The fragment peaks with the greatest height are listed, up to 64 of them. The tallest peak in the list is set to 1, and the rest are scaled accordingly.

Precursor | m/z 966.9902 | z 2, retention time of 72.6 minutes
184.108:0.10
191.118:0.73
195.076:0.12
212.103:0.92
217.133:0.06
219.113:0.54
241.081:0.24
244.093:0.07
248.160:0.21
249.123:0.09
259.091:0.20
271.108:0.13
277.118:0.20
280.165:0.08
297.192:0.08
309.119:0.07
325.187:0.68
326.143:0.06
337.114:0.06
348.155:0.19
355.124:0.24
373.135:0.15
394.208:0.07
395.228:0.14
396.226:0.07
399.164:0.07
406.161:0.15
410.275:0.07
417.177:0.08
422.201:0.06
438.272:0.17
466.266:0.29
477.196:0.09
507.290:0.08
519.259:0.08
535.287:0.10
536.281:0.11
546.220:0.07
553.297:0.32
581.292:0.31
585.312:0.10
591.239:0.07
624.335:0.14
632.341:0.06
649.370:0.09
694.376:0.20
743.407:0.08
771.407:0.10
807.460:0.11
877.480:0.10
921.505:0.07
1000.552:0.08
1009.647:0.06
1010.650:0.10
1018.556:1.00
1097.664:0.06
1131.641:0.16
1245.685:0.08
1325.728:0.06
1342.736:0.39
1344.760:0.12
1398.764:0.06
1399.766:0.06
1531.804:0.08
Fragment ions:
NP-CO internal	184.108
a2	191.118
NP internal	212.103
b2	219.113
EE-H2O internal	241.081
EN internal	244.093
y2	248.160
FT internal	249.123
EE internal	259.091
FE internal	277.118
PNL internal	325.187
b3	348.155
EEN-H2O internal	355.124
EEN internal	373.135
y3	395.228
FEE internal	406.161
LPNL internal	438.272
y4	466.266
b4	477.196
PNLPN internal	536.281
PNLLD internal	553.297
y5	581.292
b5	591.239
PNLLDA internal	624.335
PNLPNL internal	649.370
y6	694.376
y7	807.460
y8	921.505
y9-H2O	1000.552
y9	1018.556
y10	1131.641
y11	1245.685
y12	1342.736
Peptide candidates:
  AFEENPNLPNLLDAFTK (secure)
Mods: none
Chemical formula: C88H133N21O28
Calculated mass: 1931.9629 Da
Precursor mass error: +1.5 ppm
Matched intensity: 78%
Cleavages seen: 14 of 16
Protein's organism: Leishmania mexicana
Residues the ladder does not order: A1-F2, T16-K17

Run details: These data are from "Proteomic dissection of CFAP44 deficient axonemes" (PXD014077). Sample: Leishmania mexicana MHOM/GT/2001/U1103. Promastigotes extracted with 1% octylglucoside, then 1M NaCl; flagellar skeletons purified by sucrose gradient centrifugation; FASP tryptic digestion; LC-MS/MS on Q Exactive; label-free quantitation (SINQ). Digestion: trypsin. Spectra were recorded on Q Exactive using HCD fragmentation.